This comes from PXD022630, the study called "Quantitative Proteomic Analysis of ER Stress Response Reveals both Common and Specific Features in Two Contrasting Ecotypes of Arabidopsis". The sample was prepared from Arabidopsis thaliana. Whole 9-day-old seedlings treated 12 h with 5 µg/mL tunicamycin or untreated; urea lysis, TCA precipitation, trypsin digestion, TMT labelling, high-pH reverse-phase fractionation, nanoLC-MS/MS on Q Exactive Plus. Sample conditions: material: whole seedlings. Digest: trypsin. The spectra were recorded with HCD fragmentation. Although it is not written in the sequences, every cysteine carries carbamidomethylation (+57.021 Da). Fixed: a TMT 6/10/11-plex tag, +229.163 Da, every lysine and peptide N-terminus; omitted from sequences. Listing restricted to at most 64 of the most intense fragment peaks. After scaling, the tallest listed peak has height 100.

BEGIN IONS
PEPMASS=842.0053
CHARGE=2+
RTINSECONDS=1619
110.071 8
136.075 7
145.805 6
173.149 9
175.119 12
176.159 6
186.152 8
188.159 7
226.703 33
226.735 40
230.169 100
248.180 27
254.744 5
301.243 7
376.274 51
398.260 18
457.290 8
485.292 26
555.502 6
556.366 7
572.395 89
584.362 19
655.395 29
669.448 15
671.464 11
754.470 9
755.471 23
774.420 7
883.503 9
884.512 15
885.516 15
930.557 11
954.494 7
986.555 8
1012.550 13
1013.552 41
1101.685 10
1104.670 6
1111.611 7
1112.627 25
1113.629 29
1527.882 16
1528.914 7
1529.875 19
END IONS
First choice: PASVAVEEVPVK
Reliability: 99%
Mods: only the fixed ones
Formula: C71[13C]8H133N15[15N]2O22
Intensity explained: 48%
Bonds covered: 9 of 11
Order taken from the database: P1-A2, P10-V11
Fragment assignments: 230.169 is cleaved tag; 376.274 is y1; 398.260 is b2; 457.290 is a3; 485.292 is b3; 556.366 is a4; 572.395 is y3; 584.362 is b4; 655.395 is b5; 671.464 is y4; 754.470 is b6; 883.503 is b7; 1012.550 is b8; 1111.611 is b9